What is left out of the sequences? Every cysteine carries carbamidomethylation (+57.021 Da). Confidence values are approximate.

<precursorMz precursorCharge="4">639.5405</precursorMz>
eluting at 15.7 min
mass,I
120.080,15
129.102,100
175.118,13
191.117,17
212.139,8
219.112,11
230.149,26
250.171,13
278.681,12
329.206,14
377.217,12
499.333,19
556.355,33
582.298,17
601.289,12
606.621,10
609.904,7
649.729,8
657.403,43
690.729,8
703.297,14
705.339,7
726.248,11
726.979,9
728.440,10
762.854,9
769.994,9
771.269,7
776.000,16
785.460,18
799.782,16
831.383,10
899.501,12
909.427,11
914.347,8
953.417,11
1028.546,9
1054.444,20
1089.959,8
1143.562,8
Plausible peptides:
- TKFASDDEHDEHDENGATGPVKR, probability 0.99
Modifications: none
Precursor error: +0.3 ppm
Bond coverage: 16 of 22
Protein's organism: Homo sapiens
Precursor neutral mass: 2554.133 Da
Stretches of unproven order: T1-K2, S5-D6, D7-E8, E11-H12, P20-K22
Peaks accounted for:
657.403 → y6
556.355 → y5
230.149 → b2
1054.444 → y19^2
499.333 → y4
785.460 → y8
191.117 → internal-FA-28
776.000 → y21^3
120.080 → F immonium
703.297 → y19^3
329.206 → y6^2
250.171 → y4^2
175.118 → y1
377.217 → b3
899.501 → y9
278.681 → y5^2
953.417 → y17^2
219.112 → internal-FA
728.440 → y7
831.383 → y15^2
726.979 → y20^3
1028.546 → y10
762.854 → y14^2
1089.959 → y20^2
212.139 → b2-18
1143.562 → y11
914.347 → b16^2
705.339 → y13^2
609.904 → b16^3

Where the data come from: The sample material stems from Homo sapiens. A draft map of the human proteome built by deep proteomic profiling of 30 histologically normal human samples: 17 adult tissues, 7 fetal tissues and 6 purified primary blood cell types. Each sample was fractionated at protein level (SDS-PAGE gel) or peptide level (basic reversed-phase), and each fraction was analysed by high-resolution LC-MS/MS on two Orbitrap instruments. Experimental condition: clinical group: histologically normal; time: fetal; material: testis; extract: basic reversed-phase peptide fractionation; method: basic reversed-phase fractionation, LTQ Orbitrap Elite; fraction: 04. The digesting enzyme was trypsin. Precursor fragmentation: HCD.